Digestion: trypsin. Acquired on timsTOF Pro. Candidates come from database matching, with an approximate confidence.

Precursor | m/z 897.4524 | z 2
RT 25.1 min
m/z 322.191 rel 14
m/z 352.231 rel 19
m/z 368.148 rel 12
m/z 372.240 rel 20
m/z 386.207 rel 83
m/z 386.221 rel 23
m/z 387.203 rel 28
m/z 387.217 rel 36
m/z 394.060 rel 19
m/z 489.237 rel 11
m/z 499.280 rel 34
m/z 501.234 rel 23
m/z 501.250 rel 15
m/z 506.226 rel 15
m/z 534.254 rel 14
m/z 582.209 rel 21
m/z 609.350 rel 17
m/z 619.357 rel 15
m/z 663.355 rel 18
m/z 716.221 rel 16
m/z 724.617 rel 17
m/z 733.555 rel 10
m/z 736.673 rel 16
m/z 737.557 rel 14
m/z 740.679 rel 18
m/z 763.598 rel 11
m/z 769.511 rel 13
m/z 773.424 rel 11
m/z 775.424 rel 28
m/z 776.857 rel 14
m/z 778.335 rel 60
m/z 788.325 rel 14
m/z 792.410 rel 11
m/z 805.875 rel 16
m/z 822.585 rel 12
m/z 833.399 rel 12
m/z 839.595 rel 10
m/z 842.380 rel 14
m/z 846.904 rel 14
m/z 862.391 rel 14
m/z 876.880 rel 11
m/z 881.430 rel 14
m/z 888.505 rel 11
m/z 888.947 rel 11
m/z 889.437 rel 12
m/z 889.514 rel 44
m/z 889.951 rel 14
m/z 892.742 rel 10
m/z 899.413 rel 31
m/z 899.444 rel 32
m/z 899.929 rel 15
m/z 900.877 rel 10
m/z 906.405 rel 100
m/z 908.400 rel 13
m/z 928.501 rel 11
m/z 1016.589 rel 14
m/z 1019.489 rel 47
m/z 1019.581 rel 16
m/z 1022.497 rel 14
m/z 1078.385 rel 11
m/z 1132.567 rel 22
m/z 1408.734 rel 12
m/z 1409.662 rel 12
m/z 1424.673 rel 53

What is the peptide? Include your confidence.
LKQEYLLQYNDPNR
Reliability: confident, 99%
Runners-up: none close

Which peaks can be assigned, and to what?
352.231 = b3-H2O; 386.221 = y3; 499.280 = b4; 501.234 = y4; 501.250 = y8-H2O++; 534.254 = internal QEYL; 775.424 = b6; 776.857 = y12++; 778.335 = y6; 888.505 = b7; 888.947 = p-NH3++; 906.405 = y7; 1016.589 = b8; 1019.489 = y8; 1132.567 = y9; 1408.734 = b11; 1424.673 = y11

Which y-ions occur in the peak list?
y3, y4, y6, y7, y8, y9, y11 and y12.

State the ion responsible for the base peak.
m/z 906.405 corresponds to y7, i.e. the last 7 residues (QYNDPNR), charge 1+.

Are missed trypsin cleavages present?
Uncut after K2; total 1.

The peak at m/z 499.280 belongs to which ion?
What appears at m/z 499.280 is b4, namely the first 4 residues (LKQE), charge 1+.